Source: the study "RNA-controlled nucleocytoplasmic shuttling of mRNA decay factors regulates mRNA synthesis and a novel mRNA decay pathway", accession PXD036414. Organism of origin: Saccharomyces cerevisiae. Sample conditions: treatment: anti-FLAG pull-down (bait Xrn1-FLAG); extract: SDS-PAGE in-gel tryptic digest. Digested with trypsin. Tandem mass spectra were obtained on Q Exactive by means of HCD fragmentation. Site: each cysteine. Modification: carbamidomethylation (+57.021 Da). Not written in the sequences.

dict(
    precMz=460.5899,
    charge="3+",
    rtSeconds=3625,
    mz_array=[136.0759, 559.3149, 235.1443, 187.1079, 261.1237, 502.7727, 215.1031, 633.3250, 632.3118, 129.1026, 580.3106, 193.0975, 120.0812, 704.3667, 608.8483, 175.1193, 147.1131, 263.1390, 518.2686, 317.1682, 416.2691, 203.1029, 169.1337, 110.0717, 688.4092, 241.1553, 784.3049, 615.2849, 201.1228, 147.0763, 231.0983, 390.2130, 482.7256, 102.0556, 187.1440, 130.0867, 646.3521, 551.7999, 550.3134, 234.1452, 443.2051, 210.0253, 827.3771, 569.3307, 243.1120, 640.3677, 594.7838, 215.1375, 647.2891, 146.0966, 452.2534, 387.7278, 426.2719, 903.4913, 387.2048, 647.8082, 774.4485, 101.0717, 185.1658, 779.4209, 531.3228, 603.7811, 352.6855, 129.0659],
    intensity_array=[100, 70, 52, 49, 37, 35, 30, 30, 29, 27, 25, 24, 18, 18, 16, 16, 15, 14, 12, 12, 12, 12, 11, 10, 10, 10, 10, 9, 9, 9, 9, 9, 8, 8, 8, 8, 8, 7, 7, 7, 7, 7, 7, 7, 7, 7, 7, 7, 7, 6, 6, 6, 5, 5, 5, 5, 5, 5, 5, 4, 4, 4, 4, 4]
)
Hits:
#1 YVITEKDKIDR, probability 0.99
PTMs: none
Monoisotopic mass: 1378.7456 Da
Mass error: +1.6 ppm
Intensity explained: 37%
Bond coverage: 8 of 10
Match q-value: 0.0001
Protein's organism: Saccharomyces cerevisiae
Observed mass: 1378.748 Da
Interpreted peaks:
m/z 102.0556: imm(E)
m/z 136.0759: imm(Y)
m/z 175.1193: y1
m/z 235.1443: a2
m/z 263.1390: b2
m/z 387.7278: y6 2+
m/z 452.2534: y7 2+
m/z 502.7727: y8 2+
m/z 531.3228: y4
m/z 550.3134: y9-H2O 2+
m/z 559.3149: y9 2+
m/z 608.8483: y10 2+
m/z 646.3521: y5
m/z 774.4485: y6
m/z 903.4913: y7